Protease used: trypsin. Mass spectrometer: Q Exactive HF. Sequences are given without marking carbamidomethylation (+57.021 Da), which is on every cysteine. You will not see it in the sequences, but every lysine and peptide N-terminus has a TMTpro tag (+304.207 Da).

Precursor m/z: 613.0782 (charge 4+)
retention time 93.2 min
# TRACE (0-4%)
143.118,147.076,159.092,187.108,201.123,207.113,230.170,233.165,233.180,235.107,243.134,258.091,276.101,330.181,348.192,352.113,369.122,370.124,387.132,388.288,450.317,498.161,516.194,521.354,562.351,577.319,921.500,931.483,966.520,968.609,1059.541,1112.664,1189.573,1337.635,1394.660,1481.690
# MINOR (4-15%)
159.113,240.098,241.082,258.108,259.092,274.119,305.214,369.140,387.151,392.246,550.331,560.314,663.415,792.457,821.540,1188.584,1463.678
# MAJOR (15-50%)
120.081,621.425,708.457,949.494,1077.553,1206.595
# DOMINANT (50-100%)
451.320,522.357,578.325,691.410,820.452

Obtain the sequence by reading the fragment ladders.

With m/z 613.0782 and charge 4+, the precursor has a neutral mass of 2448.284 Da.

Reading the y ions from the C-terminus, with water plus a proton (19.018) as the start:
y1 451.320: +432.302 = K(+304.21)
y2 522.357: +71.037 = A
y3 621.425: +99.068 = V
y4 708.457: +87.032 = S
y5 821.540: +113.083 = L/I
y6 968.609: +147.069 = F
y8 1112.664: +144.055 = tentatively G + S, order unknown
From: last y ion; to: whole peptide (MH+); difference: 1336.63 = an unresolved gap

With a proton (1.007) as the starting point, the b ladder from the N-terminus reads:
b1 392.246: +391.239 = S with the terminal +304.21
b2 578.325: +186.079 = W
b3 691.410: +113.085 = L/I
b4 820.452: +129.042 = E
b5 949.494: +129.042 = E
b6 1077.553: +128.059 = Q
b7 1206.595: +129.042 = E
b8 1337.635: +131.040 = M
b9 1394.660: +57.025 = G
b10 1481.690: +87.030 = S

Spectrum assigned to SWIEEQEMGSFLSVAK (calc. 2448.286 Da). Telling L from I takes more than these masses.

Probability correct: 99%
Assigned peaks: 522.36 = y2, 691.41 = b3, 820.45 = b4, 578.33 = b2, 451.32 = y1, 949.49 = b5, 708.46 = y4, 1206.60 = b7, 120.08 = imm F, 621.43 = y3, 1077.55 = b6, 392.25 = b1, 258.11 = int. EQ, 663.42 = a3, 159.11 = int. SV-CO, 241.08 = int. EE-H2O, 550.33 = a2, 240.10 = int. EQ-H2O, 369.14 = int. EEQ-H2O, 821.54 = y5, 560.31 = b2-H2O, 259.09 = int. EE, 1463.68 = b10-H2O, 1188.58 = b7-H2O, 305.21 = cleaved tag, 387.15 = int. EEQ, 792.46 = a4, 258.09 = int. MGS-H2O, 516.19 = int. EEQE, 187.11 = int. SV, 330.18 = int. SFL-H2O, 1189.57 = b7-NH3, 1337.64 = b8, 1394.66 = b9, 207.11 = int. SF-CO, 159.09 = imm W, 921.50 = a5, 243.13 = int. IE, 1059.54 = b6-H2O, 276.10 = int. MGS, 968.61 = y6, 201.12 = int. LS, 1112.66 = y8, 235.11 = int. SF, 931.48 = b5-H2O, 1481.69 = b10, 348.19 = int. SFL